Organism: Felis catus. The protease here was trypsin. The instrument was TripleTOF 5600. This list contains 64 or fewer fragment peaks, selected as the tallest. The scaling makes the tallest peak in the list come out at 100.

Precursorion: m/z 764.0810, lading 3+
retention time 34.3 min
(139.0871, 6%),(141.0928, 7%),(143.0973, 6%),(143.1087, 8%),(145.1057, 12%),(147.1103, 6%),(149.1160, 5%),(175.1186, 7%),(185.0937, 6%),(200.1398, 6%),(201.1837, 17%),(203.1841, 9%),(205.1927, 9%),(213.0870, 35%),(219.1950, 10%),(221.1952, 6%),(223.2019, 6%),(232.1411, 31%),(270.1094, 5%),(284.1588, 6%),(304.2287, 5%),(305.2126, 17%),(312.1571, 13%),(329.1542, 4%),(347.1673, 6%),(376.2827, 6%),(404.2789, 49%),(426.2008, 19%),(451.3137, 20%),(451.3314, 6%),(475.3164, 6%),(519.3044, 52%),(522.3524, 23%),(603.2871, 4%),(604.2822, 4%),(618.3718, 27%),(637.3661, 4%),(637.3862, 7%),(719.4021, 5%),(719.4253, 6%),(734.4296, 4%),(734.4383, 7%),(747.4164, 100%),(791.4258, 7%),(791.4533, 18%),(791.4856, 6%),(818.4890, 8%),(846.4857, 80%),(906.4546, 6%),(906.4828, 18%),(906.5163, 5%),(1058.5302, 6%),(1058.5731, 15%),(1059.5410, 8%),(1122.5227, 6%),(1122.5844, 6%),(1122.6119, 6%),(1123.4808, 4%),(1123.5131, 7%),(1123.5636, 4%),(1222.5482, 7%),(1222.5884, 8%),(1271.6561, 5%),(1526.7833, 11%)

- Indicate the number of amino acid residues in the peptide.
  Residues: 16.

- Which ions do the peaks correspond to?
  y1 +K[iTRAQ8plex]: 451.3137
y2 +A: 522.3524
y3 +D: 637.3862
y4 +P: 734.4383
y5 +G: 791.4533
y6 +D: 906.4828
b1 +[iTRAQ8plex]-V: 404.2789
b2 +D: 519.3044
b3 +V: 618.3718
b4 +E: 747.4164
b5 +V: 846.4857
b7 +PD: 1058.5731
b9 +VN: 1271.6561
y12-NH3: 1526.7833
a1: 376.2827
a4: 719.4253
a5: 818.4890
int(PD): 213.0870
int(DGP): 270.1094
cleaved tag: 305.2126

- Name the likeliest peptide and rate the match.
  [iTRAQ8plex]-VDVEVPDVNIDGPDAK[iTRAQ8plex] (confident, 99%)